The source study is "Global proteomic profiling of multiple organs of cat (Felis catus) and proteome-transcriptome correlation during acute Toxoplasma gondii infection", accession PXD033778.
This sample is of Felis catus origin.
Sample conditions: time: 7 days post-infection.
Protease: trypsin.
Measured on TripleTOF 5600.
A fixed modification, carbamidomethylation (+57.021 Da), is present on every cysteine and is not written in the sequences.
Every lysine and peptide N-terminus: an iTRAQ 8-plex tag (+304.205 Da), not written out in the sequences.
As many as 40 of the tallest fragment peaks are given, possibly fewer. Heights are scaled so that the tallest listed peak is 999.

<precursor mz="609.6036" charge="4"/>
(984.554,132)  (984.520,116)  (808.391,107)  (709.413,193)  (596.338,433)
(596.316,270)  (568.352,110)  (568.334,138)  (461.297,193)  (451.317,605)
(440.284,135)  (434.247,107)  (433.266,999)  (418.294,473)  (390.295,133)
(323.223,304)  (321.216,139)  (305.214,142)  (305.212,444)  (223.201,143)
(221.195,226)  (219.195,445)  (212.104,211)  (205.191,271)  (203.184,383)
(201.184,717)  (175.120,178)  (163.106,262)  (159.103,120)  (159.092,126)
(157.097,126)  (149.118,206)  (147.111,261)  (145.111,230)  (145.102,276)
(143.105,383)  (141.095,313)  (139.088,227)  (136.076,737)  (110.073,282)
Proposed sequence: QYLPNVKPDSSFK
Estimated probability: 0.90
PTMs: only the fixed ones; Calculated monoisotopic mass: 2434.3988 Da; Cleavages seen: 5 of 12; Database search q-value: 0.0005; Residues whose order the peaks leave open: P4-K7, P8-F12
Fragment assignments:
(984.554,132)(b12-17^2+)  (984.520,116)(y6)  (808.391,107)(none)  (709.413,193)(b3)  (596.338,433)(b2)
(596.316,270)(none)  (568.352,110)(none)  (568.334,138)(a2)  (461.297,193)(none)  (451.317,605)(y1)
(440.284,135)(none)  (434.247,107)(none)  (433.266,999)(b1)  (418.294,473)(none)  (390.295,133)(none)
(323.223,304)(none)  (321.216,139)(none)  (305.214,142)(none)  (305.212,444)(whole tag)  (223.201,143)(none)
(221.195,226)(none)  (219.195,445)(none)  (212.104,211)(none)  (205.191,271)(none)  (203.184,383)(none)
(201.184,717)(none)  (175.120,178)(none)  (163.106,262)(none)  (159.103,120)(none)  (159.092,126)(none)
(157.097,126)(none)  (149.118,206)(none)  (147.111,261)(none)  (145.111,230)(none)  (145.102,276)(none)
(143.105,383)(none)  (141.095,313)(none)  (139.088,227)(none)  (136.076,737)(Imm-Y)  (110.073,282)(none)